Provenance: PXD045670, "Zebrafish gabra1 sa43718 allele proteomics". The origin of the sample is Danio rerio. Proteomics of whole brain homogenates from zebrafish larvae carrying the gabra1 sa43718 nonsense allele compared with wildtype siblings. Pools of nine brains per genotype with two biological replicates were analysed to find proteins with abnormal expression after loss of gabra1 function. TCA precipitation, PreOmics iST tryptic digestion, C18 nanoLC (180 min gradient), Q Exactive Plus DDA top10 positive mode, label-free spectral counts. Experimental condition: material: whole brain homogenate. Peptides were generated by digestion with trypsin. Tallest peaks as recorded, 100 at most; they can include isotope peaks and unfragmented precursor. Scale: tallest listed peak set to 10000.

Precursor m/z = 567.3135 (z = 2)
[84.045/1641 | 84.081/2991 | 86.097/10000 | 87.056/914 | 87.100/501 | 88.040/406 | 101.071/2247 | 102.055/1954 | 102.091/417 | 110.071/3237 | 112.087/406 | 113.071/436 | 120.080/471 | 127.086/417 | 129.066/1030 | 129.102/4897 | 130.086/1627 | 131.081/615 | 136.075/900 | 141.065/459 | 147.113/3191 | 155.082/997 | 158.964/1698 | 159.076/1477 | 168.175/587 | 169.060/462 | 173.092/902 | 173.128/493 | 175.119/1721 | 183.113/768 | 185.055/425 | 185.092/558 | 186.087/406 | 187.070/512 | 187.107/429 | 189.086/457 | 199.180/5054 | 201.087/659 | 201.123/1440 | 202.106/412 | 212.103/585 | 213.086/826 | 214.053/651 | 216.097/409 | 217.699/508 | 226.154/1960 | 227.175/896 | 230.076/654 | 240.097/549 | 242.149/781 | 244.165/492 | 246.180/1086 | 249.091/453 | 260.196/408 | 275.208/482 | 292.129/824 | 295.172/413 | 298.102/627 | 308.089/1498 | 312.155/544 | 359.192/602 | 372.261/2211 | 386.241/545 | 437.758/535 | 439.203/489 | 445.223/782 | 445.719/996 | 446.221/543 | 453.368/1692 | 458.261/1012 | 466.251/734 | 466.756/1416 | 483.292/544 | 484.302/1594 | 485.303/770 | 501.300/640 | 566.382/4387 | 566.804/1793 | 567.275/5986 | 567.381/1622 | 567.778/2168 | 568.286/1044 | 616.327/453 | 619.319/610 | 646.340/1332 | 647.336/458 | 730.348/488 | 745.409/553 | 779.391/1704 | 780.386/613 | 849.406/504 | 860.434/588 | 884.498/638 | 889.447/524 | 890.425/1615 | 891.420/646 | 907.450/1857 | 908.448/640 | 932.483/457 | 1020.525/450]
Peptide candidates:
1) LIQYDEPKK (secure)
Share of listed intensity explained: 42%; Measured neutral mass: 1132.612 Da
Assignments: 84.05 is imm E-H2O | 84.08 is imm K-NH3 | 86.10 is imm L/I | 87.10 is imm L/I M+1 | 88.04 is imm D | 101.07 is imm Q | 102.06 is imm E | 129.10 is y1-H2O | 130.09 is y1-NH3 | 136.08 is imm Y | 147.11 is y1 | 199.18 is a2 | 227.18 is b2 | 242.15 is y4-H2O++ | 275.21 is y2 | 372.26 is y3 | 445.22 is y7-H2O++ | 445.72 is y7-NH3++ | 446.22 is y7-NH3++ M+1 | 483.29 is y4-H2O | 501.30 is y4 | 616.33 is y5 | 779.39 is y6 | 889.45 is y7-H2O | 890.43 is y7-NH3 | 907.45 is y7 | 908.45 is y7 M+1 | 1020.53 is y8